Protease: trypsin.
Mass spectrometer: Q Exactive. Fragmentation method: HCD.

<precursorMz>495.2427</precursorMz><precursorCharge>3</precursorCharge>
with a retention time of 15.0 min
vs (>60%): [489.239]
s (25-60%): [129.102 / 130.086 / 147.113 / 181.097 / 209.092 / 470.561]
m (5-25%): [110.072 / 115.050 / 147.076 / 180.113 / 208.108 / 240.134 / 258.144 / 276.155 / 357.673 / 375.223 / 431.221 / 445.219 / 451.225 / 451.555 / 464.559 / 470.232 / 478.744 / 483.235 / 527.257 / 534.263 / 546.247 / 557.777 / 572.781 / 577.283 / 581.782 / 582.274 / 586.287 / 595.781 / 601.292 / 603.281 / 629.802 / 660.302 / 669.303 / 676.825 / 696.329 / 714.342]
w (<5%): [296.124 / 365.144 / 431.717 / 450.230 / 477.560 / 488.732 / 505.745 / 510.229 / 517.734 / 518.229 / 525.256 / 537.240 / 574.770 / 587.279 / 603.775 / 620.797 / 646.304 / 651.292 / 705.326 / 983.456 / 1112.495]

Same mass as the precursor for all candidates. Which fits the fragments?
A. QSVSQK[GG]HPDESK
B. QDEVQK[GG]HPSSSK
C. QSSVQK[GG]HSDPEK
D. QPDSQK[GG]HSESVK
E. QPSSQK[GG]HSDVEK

(E)
How many b and y ions does each candidate match? 2 for A, 3 for B, 3 for C, 3 for D and 10 for E.

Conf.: near certain, 99%
Labelled peaks: 147.113: y1 | 276.155: y2 | 375.223: y3 | 577.283: y5 | 714.342: y6 | 357.673: y6^2 | 478.744: y7^2 | 586.287: y9^2 | 629.802: y10^2 | 669.303: b11^2 | 129.102: y1-H2O | 130.086: y1-NH3 | 258.144: y2-H2O | 696.329: y6-H2O | 470.232: y7-NH3^2 | 534.263: y8-NH3^2 | 620.797: y10-H2O^2 | 208.108: b2-H2O | 209.092: b2-NH3 | 296.124: b3-NH3 | 510.229: b5-H2O | 445.219: b7-H2O^2 | 488.732: b8-H2O^2 | 546.247: b9-H2O^2 | 595.781: b10-H2O^2 | 660.302: b11-H2O^2 | 489.239: precursor-H2O^3 | 110.072: immonium H